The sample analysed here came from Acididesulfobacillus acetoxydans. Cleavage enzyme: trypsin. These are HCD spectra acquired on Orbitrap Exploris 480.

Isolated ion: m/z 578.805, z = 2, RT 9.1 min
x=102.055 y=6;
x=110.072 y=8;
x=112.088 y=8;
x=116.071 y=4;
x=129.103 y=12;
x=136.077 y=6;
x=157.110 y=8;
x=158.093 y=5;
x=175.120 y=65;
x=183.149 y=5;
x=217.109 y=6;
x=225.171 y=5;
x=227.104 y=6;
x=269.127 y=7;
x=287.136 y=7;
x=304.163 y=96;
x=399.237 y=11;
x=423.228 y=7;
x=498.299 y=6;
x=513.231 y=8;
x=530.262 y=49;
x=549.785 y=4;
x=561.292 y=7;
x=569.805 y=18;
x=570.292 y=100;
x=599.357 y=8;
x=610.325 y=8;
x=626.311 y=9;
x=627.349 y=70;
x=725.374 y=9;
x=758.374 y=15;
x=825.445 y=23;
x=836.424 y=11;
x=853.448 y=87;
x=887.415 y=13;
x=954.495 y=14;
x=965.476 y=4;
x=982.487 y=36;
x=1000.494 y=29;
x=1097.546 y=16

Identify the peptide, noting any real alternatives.
RLEVEPEER (99%)

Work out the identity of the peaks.
175.12	y1
304.16	y2
530.26	y4
758.37	y6
887.42	y7
1000.49	y8
399.24	b3
498.30	b4
627.35	b5
853.45	b7
982.49	b8
157.11	y1-H2O
158.09	y1-NH3
287.14	y2-NH3
513.23	y4-NH3
610.33	b5-NH3
836.42	b7-NH3
965.48	b8-NH3
599.36	a5
825.45	a7
954.50	a8
569.81	prec-H2O++
570.29	prec-NH3++
227.10	internal EP
102.06	immonium E
112.09	immonium R-NH3

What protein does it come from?
2Fe-2S ferredoxin-type iron-sulfur binding domain protein (DEACI_0282, A0A8S0X730), residues 13 to 21.

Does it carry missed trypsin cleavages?
1 found, after R1.

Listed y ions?
y1, y2, y4, y6, y7 and y8.